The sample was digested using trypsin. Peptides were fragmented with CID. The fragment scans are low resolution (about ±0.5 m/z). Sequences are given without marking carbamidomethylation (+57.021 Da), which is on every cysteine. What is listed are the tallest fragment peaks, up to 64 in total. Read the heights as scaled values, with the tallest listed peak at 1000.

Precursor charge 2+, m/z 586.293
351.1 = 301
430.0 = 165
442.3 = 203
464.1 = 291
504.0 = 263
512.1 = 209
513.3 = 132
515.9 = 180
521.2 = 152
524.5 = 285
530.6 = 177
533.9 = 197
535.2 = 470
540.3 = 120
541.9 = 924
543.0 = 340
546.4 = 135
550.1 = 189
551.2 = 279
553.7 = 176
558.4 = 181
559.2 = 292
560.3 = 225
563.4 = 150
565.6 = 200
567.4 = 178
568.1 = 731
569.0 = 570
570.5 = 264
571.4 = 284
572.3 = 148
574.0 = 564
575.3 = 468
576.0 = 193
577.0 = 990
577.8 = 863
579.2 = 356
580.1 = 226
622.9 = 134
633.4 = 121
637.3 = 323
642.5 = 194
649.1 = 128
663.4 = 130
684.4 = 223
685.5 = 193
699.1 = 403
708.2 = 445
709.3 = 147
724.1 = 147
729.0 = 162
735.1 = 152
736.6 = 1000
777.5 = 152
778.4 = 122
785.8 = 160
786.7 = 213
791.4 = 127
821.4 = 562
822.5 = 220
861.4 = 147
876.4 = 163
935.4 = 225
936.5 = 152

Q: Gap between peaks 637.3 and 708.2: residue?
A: The gap amounts to 70.9; the matching residue is alanine (A) at residue mass 71.0.

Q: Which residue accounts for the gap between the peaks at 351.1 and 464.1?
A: Subtraction gives 113.0, which matches the residue mass of leucine or isoleucine (L/I) (113.1).

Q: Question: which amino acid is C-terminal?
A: Alanine, A.

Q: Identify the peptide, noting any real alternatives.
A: YFPTQALNFA
Certainty: 99%
Other candidates: none

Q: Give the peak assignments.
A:
351.1 y3
464.1 y4
535.2 y5
577.0 prec-H2O++
637.3 b5
663.4 y6
708.2 b6
709.3 b6 isotope
821.4 b7
822.5 b7 isotope
861.4 y8
935.4 b8
936.5 b8 isotope